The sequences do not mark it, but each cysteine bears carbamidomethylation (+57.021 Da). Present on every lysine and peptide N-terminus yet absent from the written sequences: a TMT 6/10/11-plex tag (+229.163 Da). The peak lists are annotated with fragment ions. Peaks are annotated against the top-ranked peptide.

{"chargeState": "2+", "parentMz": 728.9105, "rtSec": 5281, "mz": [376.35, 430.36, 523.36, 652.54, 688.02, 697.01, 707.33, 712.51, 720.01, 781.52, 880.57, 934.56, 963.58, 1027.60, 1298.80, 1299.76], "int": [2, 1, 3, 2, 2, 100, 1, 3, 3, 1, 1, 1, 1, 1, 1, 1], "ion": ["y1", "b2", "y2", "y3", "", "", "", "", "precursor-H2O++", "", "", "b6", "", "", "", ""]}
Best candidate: TVM(ox)VEEFK
ID confidence: high
PTMs: oxidation on M3
Explained intensity: 10%
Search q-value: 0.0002
Taxon: Homo sapiens
Stretches of unproven order: T1-V2, M3-E5

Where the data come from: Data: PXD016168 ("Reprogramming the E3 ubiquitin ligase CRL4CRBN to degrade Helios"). Species of origin: Homo sapiens. Sample details: run type: fraction series; strain: Jurkat; material: cells; health: T-cell acute lymphoblastic leukemia cell line; time: 4 hours; tmt channels: vehicle (DMSO) x3, ALV1 1 µM, ALV2 1 µM; fraction: 20. Proteins were proteolysed with trypsin. MS/MS on Orbitrap Fusion Lumos, fragmentation by CID. MS2 resolution: low (0.5 m/z tolerance).